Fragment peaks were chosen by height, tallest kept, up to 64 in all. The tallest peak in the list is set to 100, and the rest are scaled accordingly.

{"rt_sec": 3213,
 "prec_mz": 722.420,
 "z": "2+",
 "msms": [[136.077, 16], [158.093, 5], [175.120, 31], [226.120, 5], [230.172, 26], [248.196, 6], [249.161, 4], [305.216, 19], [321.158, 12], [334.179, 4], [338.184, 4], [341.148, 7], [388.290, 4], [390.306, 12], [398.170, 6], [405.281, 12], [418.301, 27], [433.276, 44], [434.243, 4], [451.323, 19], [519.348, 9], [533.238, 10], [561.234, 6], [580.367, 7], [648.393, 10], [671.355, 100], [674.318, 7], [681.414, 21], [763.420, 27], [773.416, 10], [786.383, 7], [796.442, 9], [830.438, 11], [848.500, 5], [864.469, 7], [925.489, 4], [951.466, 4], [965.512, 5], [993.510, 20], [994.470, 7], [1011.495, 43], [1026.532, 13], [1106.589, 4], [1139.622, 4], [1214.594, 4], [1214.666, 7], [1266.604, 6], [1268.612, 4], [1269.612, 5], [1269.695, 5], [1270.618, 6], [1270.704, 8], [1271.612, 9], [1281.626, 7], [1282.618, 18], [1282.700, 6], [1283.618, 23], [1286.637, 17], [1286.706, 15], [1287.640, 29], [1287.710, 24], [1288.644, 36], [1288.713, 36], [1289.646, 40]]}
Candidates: {"(tmtpro)-LTEDTEK(tmtpro)": "99%"}
Modified residues: a TMTpro tag on the N-terminus and a TMTpro tag on K7 | Molecular formula: C50[13C]14H108N10[15N]4O22 | Monoisotopic mass: 1442.8114 Da | Share of listed intensity explained: 23% | Cleavages seen: 6 of 6 | Source protein: Ankyrin-2 (Ank2, Q8C8R3) | Location: 2118-2124 | Organism: Mus musculus | Measured neutral mass: 1442.825 Da | Residues whose order the peaks leave open: none
Fragment ions:
y1+	451.323
y2+	580.367
y3+	681.414
y4+	796.442
y5+	925.489
y6+	1026.532
b1+	418.301
b2+	519.348
b3+	648.393
b4+	763.420
b5+	864.469
b6+	993.510
a1+	390.306
a6+	965.512
cleaved tag	305.216
Apparently also in the isolation window: (tmtpro)-QPQDGYLYR, 2+, precursor 722.39. Ions: y1+ 175.120, y2+ 338.184, y5+ 671.355, b4+ 773.416, y6+ 786.383, b5+ 830.438, y8+ 1011.495, b7+ 1106.589

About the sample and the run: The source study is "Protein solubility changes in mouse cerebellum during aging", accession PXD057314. Species of origin: Mus musculus. Conditions of this sample: run type: fraction series; material: cerebellum; fraction: 54. Proteolytic enzyme: trypsin. MS/MS on Orbitrap Exploris 480, fragmentation by HCD.